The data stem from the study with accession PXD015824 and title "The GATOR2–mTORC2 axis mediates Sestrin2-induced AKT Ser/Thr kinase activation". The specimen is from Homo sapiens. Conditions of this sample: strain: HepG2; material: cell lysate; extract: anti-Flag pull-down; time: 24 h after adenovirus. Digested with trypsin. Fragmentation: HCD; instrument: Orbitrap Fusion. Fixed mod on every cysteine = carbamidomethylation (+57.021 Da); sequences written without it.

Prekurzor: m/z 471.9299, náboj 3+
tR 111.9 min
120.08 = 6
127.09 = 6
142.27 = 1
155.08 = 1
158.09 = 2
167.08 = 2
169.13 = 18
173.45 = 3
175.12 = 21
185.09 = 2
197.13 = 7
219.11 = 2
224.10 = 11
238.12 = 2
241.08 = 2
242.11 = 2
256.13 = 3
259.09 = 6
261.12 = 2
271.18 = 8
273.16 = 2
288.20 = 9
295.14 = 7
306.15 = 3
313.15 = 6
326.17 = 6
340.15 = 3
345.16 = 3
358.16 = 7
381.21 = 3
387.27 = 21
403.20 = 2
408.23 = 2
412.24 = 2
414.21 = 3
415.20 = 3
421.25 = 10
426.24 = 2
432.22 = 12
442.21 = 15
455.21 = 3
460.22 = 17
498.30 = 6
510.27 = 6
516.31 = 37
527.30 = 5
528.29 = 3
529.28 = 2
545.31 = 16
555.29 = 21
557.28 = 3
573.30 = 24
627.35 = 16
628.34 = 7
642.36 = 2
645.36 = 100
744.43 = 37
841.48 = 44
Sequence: GPSAFIPVEEVLR
Chance of being right: 0.99
Mods: none
Elemental formula: C65H104N16O19
Monoisotopic mass: 1412.7664 Da
Error: +1.1 ppm
Explained intensity: 91%
Protein match: Sestrin-2 (SESN2, P58004)
Residues: 43-55
Taxon: Homo sapiens
Order taken from the database: G1-P2
Annotation:
120.08 = 6 imm F
127.09 = 6 a2
142.27 = 1 none
155.08 = 1 b2
158.09 = 2 y1-NH3
167.08 = 2 internal-PS-H2O
169.13 = 18 internal-PV-CO
173.45 = 3 none
175.12 = 21 y1
185.09 = 2 internal-PS
197.13 = 7 internal-PV
219.11 = 2 internal-AF
224.10 = 11 b3-H2O
238.12 = 2 internal-PSA-H2O
241.08 = 2 internal-EE-H2O
242.11 = 2 b3
256.13 = 3 internal-PSA
259.09 = 6 internal-EE
261.12 = 2 none
271.18 = 8 y2-NH3
273.16 = 2 none
288.20 = 9 y2
295.14 = 7 b4-H2O
306.15 = 3 internal-SAF
313.15 = 6 b4
326.17 = 6 internal-PVE
340.15 = 3 internal-VEE-H2O
345.16 = 3 none
358.16 = 7 internal-VEE
381.21 = 3 none
387.27 = 21 y3
403.20 = 2 internal-PSAF
408.23 = 2 none
412.24 = 2 y7-H2O(2+)
414.21 = 3 none
415.20 = 3 none
421.25 = 10 y7(2+)
426.24 = 2 none
432.22 = 12 a5
442.21 = 15 b5-H2O
455.21 = 3 internal-PVEE
460.22 = 17 b5
498.30 = 6 y4-H2O
510.27 = 6 none
516.31 = 37 y4
527.30 = 5 none
528.29 = 3 none
529.28 = 2 none
545.31 = 16 a6
555.29 = 21 b6-H2O
557.28 = 3 none
573.30 = 24 b6
627.35 = 16 y5-H2O
628.34 = 7 none
642.36 = 2 none
645.36 = 100 y5
744.43 = 37 y6
841.48 = 44 y7